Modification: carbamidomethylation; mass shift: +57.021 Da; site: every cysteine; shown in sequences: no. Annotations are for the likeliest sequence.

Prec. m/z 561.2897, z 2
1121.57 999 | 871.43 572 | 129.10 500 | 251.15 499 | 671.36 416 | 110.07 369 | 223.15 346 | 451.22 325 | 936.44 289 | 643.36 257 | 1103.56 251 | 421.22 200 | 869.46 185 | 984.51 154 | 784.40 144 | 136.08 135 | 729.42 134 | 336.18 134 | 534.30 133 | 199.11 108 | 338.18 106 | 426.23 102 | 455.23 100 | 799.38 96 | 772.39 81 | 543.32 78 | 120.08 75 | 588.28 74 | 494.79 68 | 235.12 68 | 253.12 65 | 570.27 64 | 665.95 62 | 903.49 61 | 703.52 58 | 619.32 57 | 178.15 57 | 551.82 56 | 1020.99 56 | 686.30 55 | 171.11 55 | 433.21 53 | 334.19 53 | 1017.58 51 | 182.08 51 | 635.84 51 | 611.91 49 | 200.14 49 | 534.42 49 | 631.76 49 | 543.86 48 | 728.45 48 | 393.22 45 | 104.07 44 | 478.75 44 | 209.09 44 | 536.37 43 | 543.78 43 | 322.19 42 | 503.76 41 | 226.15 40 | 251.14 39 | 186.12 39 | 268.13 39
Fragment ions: 253.12 is y2; 451.22 is y4; 588.28 is y5; 784.40 is y7; 871.43 is y8; 984.51 is y9; 251.15 is b2; 338.18 is b3; 534.30 is b5; 671.36 is b6; 336.18 is b6++; 869.46 is b8; 478.75 is b9++; 433.21 is y4-H2O; 570.27 is y5-H2O; 426.23 is b8-H2O++; 223.15 is a2; 643.36 is a6; 1121.57 is precursor; 171.11 is internal PT-CO; 199.11 is internal PT; 235.12 is internal HP; 334.19 is internal PVH; 421.22 is internal SPVH; 619.32 is internal PVHPTS; 110.07 is imm H; 120.08 is imm F
Top candidate: HLSPVHPTSF
Estimated confidence: 0.99
Modified residues: none
Monoisotopic mass: 1120.5665 Da
Precursor mass error: -1.5 ppm
Intensity explained: 65%
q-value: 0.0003
Source protein: Zinc finger protein 40 (HIVEP1, P15822)
Position in protein: 1442-1451
Observed mass: 1120.565 Da

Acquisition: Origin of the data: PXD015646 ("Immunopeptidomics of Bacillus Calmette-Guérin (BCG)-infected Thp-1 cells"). Sample details: organism: Homo sapiens infected with Mycobacterium bovis BCG; strain: THP-1; material: macrophage-like cells (PMA-differentiated); treatment: infection with BCG-GFP; extract: HLA class I-bound peptides (W6/32 immunoprecipitation); fraction: pooled odd HPLC fractions. The peptides were not produced by a protease digestion step. The peptides were measured on Orbitrap Fusion Lumos.